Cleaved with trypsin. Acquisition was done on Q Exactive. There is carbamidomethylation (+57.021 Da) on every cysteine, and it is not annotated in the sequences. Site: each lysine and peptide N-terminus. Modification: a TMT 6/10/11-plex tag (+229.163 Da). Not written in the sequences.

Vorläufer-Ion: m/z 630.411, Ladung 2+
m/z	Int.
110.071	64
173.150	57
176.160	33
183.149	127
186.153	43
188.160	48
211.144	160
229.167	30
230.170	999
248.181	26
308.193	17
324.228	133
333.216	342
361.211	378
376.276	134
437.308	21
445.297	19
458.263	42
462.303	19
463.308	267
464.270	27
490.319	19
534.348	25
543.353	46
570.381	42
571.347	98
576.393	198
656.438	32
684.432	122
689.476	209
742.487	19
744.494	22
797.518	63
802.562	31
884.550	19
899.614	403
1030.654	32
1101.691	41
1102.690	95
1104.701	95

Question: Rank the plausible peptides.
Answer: MPILISK [very high]

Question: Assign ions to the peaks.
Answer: {"230.170": "whole tag", "899.614": "y6", "361.211": "b1", "333.216": "a1", "463.308": "y2", "689.476": "y4", "576.393": "y3", "211.144": "int(PI)", "376.276": "y1", "324.228": "int(PIL)", "183.149": "int(PI-28)", "684.432": "b4", "571.347": "b3", "797.518": "b5", "543.353": "a3", "458.263": "b2", "656.438": "a4", "802.562": "y5", "445.297": "y2-18", "884.550": "b6"}

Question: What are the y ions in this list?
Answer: y1, y2, y3, y4, y5 and y6.

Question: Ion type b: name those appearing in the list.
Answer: b1, b2, b3, b4, b5 and b6.

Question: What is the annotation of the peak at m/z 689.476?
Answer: For m/z 689.476, the assignment is y4: the last 4 residues (LISK), charge 1+.